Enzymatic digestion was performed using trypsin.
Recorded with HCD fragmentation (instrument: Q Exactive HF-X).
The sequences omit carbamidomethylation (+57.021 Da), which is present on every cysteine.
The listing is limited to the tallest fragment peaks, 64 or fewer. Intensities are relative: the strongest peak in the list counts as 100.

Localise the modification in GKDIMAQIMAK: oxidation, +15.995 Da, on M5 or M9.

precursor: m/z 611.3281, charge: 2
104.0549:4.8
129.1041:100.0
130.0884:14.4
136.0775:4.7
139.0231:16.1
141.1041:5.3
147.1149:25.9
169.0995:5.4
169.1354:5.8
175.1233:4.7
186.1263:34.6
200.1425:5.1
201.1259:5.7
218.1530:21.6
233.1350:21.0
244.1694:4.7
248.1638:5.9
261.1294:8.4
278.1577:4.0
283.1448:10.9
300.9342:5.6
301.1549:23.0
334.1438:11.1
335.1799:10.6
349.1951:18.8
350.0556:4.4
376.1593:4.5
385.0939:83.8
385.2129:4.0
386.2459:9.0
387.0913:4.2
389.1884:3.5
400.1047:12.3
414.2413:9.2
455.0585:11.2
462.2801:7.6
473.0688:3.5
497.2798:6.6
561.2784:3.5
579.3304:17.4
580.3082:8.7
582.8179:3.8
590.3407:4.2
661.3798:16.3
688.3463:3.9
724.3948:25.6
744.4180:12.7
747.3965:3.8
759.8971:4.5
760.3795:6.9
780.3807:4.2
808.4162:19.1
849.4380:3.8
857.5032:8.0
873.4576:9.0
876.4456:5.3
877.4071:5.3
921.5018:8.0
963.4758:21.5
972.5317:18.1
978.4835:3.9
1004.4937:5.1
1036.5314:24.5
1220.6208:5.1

On the basis of y3 at 349.1951, y6 at 661.3798 and b8 at 873.4576, the site that fits is M5, not M9. It is on M5, making the peptide GKDIM[+15.9949]AQIMAK.

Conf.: 0.99
Identified fragments: 104.0549 imm(M), 129.1041 y1-H2O, 130.0884 y1-NH3, 147.1149 y1, 169.0995 b2-NH3, 186.1263 b2, 200.1425 y2-H2O, 201.1259 y2-NH3, 218.1530 y2, 283.1448 b3-H2O, 301.1549 b3, 349.1951 y3, 376.1593 internal DIM[+15.9949], 386.2459 a4, 414.2413 b4, 462.2801 y4, 497.2798 b5-CH4SO, 561.2784 b5, 579.3304 parent-CH4SO++, 582.8179 y10++, 590.3407 y5, 661.3798 y6, 744.4180 y7-CH4SO, 760.3795 b7, 808.4162 y7, 857.5032 y8-CH4SO, 873.4576 b8, 921.5018 y8, 972.5317 y9-CH4SO, 1036.5314 y9